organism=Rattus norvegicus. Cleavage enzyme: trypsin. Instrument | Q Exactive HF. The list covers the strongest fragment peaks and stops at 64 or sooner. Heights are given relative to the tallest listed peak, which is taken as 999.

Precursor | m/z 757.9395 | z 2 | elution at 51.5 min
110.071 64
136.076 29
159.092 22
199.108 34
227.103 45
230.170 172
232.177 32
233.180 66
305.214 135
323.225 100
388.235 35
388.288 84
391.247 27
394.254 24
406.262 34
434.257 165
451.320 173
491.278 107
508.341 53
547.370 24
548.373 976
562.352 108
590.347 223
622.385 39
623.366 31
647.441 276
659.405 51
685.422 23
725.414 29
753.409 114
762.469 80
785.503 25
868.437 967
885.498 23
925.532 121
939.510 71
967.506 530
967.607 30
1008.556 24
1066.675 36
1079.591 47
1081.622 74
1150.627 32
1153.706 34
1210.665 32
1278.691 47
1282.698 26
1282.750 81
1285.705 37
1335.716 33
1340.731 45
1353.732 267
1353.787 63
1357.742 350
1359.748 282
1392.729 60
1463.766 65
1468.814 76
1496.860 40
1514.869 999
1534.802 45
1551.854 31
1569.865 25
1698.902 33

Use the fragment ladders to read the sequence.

The precursor ion at m/z 757.9395 carries charge 2+, so its neutral mass is 1513.864 Da.

Reading from the C-terminal end, the y series starts at water plus a proton (19.018):
y1 451.320: +432.302 = K(+304.21)
y2 548.373: +97.053 = P
y3 647.441: +99.068 = V
y4 762.469: +115.028 = D
y5 925.532: +163.063 = Y
y? 1081.622: +156.090 = a mass that would fit R, or G + V
From the last y ion to the whole peptide (MH+): 433.25 = E with the terminal +304.21

b ladder as read from the N-terminus, with a proton (1.007) as the base:
b1 434.257: +433.250 = E with the terminal +304.21
b2 491.278: +57.021 = G
b3 590.347: +99.069 = V
b4 753.409: +163.062 = Y
b5 868.437: +115.028 = D
b6 967.506: +99.069 = V
The whole peptide (MH+ - H2O) lies 529.36 above the last b ion, matching a mass that would fit K(+304.21) + P

The matching sequence is (+304.21)-EGVYDVPK(+304.21), which has a calculated mass of 1513.864 Da.

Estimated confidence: 99%
Fragment assignments: 136.076: imm(Y) | 305.214: intact tag | 406.262: a(1) | 434.257: b(1) | 451.320: y(1) | 491.278: b(2) | 548.373: y(2) | 562.352: a(3) | 590.347: b(3) | 647.441: y(3) | 725.414: a(4) | 753.409: b(4) | 762.469: y(4) | 868.437: b(5) | 925.532: y(5) | 939.510: a(6) | 967.506: b(6) | 1081.622: y(7) | 1514.869: prec